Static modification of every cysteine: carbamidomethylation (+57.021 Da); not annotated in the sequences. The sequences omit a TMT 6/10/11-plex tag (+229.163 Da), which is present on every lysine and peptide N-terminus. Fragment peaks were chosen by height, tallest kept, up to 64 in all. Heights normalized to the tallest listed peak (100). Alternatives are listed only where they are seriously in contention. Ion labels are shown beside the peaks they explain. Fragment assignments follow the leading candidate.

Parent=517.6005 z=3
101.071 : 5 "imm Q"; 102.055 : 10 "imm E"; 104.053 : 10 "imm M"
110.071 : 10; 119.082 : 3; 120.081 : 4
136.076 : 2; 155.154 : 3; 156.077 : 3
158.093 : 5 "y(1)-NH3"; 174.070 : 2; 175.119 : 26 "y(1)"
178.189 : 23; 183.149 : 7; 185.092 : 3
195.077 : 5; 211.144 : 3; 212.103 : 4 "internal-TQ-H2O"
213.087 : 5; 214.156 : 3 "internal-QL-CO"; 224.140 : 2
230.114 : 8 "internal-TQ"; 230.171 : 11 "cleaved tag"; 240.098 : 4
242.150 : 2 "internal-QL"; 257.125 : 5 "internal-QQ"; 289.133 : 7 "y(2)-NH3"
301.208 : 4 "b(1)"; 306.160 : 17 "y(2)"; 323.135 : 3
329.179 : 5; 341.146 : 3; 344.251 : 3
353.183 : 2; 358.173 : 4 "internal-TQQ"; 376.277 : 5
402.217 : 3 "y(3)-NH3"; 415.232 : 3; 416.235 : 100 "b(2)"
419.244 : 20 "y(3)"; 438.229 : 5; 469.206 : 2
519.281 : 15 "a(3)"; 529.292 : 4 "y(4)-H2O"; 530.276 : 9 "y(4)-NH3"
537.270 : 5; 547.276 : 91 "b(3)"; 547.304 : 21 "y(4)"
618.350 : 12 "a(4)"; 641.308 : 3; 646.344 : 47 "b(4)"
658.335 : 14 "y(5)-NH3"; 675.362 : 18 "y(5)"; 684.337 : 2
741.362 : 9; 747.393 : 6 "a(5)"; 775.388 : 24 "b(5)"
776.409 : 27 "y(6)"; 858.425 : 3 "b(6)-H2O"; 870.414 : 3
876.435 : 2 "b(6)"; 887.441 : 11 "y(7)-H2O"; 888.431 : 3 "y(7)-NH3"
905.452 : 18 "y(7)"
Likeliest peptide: ADMVETQQLMR, 99%
Modifications: only the fixed ones; Error: +0.1 ppm; Share of listed intensity explained: 81%; Cleavages seen: 10 of 10; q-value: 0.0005; Protein match: EH domain-containing protein 2 (EHD2, Q9NZN4); Neutral mass: 1549.780 Da; Residues the ladder does not order: none

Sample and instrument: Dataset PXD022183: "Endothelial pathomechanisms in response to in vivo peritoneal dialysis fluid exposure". This sample is of Homo sapiens origin. The protease here was trypsin. Instrument: Q Exactive, HCD.